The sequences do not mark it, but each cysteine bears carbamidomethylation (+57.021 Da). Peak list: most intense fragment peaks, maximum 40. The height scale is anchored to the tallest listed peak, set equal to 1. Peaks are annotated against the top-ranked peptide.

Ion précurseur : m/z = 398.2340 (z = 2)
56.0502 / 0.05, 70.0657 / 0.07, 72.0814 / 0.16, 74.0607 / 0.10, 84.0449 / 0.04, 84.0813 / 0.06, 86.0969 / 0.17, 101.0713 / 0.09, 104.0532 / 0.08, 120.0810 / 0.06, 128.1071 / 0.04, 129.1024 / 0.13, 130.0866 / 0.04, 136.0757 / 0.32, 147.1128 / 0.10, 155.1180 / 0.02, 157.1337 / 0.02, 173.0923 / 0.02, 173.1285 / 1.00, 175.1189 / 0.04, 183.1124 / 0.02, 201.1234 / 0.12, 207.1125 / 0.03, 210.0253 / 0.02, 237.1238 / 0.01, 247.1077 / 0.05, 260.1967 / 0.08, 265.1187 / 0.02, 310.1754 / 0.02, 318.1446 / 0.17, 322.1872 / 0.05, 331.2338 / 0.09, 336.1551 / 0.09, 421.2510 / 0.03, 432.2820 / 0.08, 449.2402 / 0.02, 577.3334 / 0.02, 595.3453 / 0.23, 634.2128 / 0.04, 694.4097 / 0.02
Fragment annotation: 147.1128 (y(1)+ +K), 260.1967 (y(2)+ +L), 331.2338 (y(3)+ +A), 432.2820 (y(4)+ +T), 595.3453 (y(5)+ +Y), 694.4097 (y(6)+ +V), 201.1234 (b(2)+ +TV), 129.1024 (y(1)-H2O+), 130.0866 (y(1)-NH3+), 577.3334 (y(5)-H2O+), 183.1124 (b(2)-H2O+), 74.0607 (a(1)+), 173.1285 (a(2)+), 173.0923 (internal TA), 237.1238 (internal YT-CO), 247.1077 (internal YT-H2O), 265.1187 (internal YT), 318.1446 (internal YTA-H2O), 336.1551 (internal YTA), 449.2402 (internal YTAL), 72.0814 (imm V), 84.0813 (imm K-NH3), 86.0969 (imm L/I), 136.0757 (imm Y)
Peptide call: TVYTALK [near certain]
Chemical formula: C37H62N8O11 | Calculated mass: 794.4538 Da | Precursor error: -0.4 ppm | Backbone bonds with an ion: 6 of 6 | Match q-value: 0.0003 | Residues the ladder does not order: none

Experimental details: The sample originates from Segatella baroniae B14. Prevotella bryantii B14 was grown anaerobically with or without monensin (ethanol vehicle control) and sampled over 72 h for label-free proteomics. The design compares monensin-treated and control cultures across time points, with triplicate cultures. The sample: strain: B14; material: cells; medium: M2-B. For digestion, trypsin was used. The instrument was Q Exactive HF, and the fragmentation method was HCD.